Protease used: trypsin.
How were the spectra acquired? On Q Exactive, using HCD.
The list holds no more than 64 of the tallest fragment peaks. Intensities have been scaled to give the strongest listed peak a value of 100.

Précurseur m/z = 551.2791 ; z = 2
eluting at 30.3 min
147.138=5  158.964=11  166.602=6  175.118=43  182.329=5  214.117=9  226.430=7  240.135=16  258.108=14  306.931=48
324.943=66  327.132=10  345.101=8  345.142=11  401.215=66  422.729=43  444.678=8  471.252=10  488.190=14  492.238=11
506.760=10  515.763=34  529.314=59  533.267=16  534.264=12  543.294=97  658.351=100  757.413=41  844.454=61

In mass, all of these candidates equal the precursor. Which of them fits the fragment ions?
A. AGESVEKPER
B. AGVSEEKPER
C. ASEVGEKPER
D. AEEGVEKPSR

Selected: A, AGESVEKPER. Totals of matched b and y ions: 10 for A, 5 for B, 5 for C and 2 for D.

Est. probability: 0.99
Fragment assignments: y_1 (175.118), b_3 (258.108), b_4-H2O (327.132), b_4 (345.142), y_3 (401.215), y_7²⁺ (422.729), y_9-H2O²⁺ (506.760), y_9²⁺ (515.763), y_4 (529.314), y_5 (658.351), y_6 (757.413), y_7 (844.454)